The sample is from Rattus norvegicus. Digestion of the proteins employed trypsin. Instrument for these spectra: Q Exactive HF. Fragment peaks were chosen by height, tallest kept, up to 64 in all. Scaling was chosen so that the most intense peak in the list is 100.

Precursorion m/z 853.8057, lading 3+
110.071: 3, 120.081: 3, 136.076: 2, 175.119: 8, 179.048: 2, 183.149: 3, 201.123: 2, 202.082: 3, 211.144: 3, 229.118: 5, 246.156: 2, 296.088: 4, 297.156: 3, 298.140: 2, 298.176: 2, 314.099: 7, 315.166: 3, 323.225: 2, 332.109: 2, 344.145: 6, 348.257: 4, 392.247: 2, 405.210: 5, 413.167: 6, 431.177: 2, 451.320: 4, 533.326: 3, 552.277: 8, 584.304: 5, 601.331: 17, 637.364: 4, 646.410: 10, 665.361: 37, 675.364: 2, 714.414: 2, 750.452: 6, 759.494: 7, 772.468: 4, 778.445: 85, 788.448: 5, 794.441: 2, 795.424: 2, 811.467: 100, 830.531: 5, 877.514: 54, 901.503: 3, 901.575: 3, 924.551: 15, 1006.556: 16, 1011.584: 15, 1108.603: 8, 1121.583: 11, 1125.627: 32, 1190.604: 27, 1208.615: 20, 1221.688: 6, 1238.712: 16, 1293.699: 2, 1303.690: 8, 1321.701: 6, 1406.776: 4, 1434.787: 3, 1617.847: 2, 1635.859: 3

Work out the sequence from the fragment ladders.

For precursor m/z 853.8057 and charge 3+: neutral mass 2558.395 Da.

Reading the y ions from the C-terminus, with water plus a proton (19.018) as the start:
y1 175.119: +156.101 = R
y3 405.210: +230.091 = a gap that could be E + T, or M + V
y5 601.331: +196.121 = a gap that could be P + V
y6 714.414: +113.083 = L/I
y7 811.467: +97.053 = P
y8 924.551: +113.084 = L/I
y9 1011.584: +87.033 = S
y10 1125.627: +114.043 = N
y11 1238.712: +113.085 = L/I
Remaining mass between the last y ion and MH+: 1320.69 = an unresolved gap

The b series is read from the N-terminus and starts from a proton (1.007):
b1 392.247: +391.240 = S with the terminal +304.21
b2 552.277: +160.030 = C(+57.02)
b3 665.361: +113.084 = L/I
b4 778.445: +113.084 = L/I
b5 877.514: +99.069 = V
b6 1006.556: +129.042 = E
b7 1121.583: +115.027 = D
b8 1208.615: +87.032 = S
b9 1321.701: +113.086 = L/I
b10 1434.787: +113.086 = L/I
b12 1635.859: +201.072 = a gap that could be N + S

Putting the steps together: [+304.2071]-SC[+57.0215]LLVEDSLLNSLPL[gap 196.121][gap 230.091]R. This is not a full sequence. Mass does not tell L from I, so L stands for either.

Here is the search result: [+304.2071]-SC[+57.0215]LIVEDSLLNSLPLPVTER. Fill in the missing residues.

Gap 196.121 -> PV (196.121)
Gap 230.091 -> TE (230.090)
Calculated mass 2558.395 Da; observed 2558.395 Da.

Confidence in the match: very strong
Ions assigned:
- 175.119: y1
- 183.149: internal LP-CO
- 201.123: internal SL
- 202.082: internal NS
- 211.144: internal LP
- 229.118: internal VE
- 297.156: internal LNS-H2O
- 298.176: internal SLP
- 314.099: internal EDS-H2O
- 315.166: internal LNS
- 332.109: internal EDS
- 344.145: internal VED
- 392.247: b1
- 405.210: y3
- 431.177: internal VEDS
- 552.277: b2
- 584.304: y5-NH3
- 601.331: y5
- 637.364: a3
- 665.361: b3
- 714.414: y6
- 750.452: a4
- 778.445: b4
- 794.441: y7-NH3
- 811.467: y7
- 877.514: b5
- 924.551: y8
- 1006.556: b6
- 1011.584: y9
- 1108.603: y10-NH3
- 1121.583: b7
- 1125.627: y10
- 1190.604: b8-H2O
- 1208.615: b8
- 1221.688: y11-NH3
- 1238.712: y11
- 1293.699: a9
- 1303.690: b9-H2O
- 1321.701: b9
- 1434.787: b10
- 1617.847: b12-H2O
- 1635.859: b12